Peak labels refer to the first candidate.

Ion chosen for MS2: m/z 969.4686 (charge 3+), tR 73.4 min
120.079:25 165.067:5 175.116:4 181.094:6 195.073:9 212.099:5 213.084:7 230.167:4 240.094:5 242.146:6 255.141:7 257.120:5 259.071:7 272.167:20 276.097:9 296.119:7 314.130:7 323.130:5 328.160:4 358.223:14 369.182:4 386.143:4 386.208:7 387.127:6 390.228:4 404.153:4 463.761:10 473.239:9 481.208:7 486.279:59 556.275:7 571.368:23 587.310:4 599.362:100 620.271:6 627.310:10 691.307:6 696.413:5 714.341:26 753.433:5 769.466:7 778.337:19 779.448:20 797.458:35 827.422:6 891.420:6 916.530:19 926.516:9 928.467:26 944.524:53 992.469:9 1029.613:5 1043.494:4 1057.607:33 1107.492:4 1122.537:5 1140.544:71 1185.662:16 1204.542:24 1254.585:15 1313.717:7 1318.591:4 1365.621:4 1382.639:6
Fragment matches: 175.116 is y1+ +R, 272.167 is y2+ +P, 386.208 is y3+ +N, 473.239 is y4+ +S, 620.271 is y5+ +M(+15.99), 691.307 is y6+ +A, 778.337 is y7+ +S, 891.420 is y8+ +L, 992.469 is y9+ +T, 1107.492 is y10+ +D, 1204.542 is y11+ +P, 1318.591 is y12+ +N, 358.223 is b1+ +(+229.16)-Q, 486.279 is b2+ +Q, 599.362 is b3+ +L, 696.413 is b4+ +P, 797.458 is b5+ +T, 944.524 is b6+ +F, 1057.607 is b7+ +L, 1185.662 is b8+ +Q, 1313.717 is b9+ +Q, 255.141 is y2-NH3+, 369.182 is y3-NH3+, 556.275 is y5-CH4SO+, 627.310 is y6-CH4SO+, 714.341 is y7-CH4SO+, 827.422 is y8-CH4SO+, 928.467 is y9-CH4SO+, 1043.494 is y10-CH4SO+, 1140.544 is y11-CH4SO+, 1254.585 is y12-CH4SO+, 1382.639 is y13-CH4SO+, 779.448 is b5-H2O+, 926.516 is b6-H2O+, 571.368 is a3+, 769.466 is a5+, 916.530 is a6+, 1029.613 is a7+, 212.099 is internal-NP, 213.084 is internal-PD, 242.146 is internal-QL, 257.120 is internal-QQ, 276.097 is internal-QM(+15.99), 296.119 is internal-PDT-H2O, 314.130 is internal-PDT, 404.153 is internal-QQM(+15.99), 587.310 is internal-PTFLQ, 120.079 is imm. F, 230.167 is tag ion
Best candidate: (+229.16)-QQLPTFLQQM(+15.99)QNPDTLSAM(+15.99)SNPR (prob. 0.99)
Modified residues: a TMT 6/10/11-plex tag on the N-terminus, oxidation on M10 and oxidation on M19 | Molecular formula: C120[13C]4H201N34[15N]O41S2 | Calculated mass: 2905.4265 Da | Error: -14.6 ppm | Bond coverage: 21 of 22 | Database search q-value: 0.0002 | Protein's organism: Mus musculus | Neutral mass: 2905.384 Da | Residues the ladder does not order: M10-Q11

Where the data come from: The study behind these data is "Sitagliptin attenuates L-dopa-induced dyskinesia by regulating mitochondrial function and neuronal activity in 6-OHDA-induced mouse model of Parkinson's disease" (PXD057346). The specimen is from Mus musculus. Conditions of this sample: run type: fraction series; material: striatum; mixed conditions: vehicle + L-dopa and sitagliptin + L-dopa; fraction: fraction 05. Digestion protease: trypsin. The instrument was Orbitrap Exploris 240, and the fragmentation method was HCD.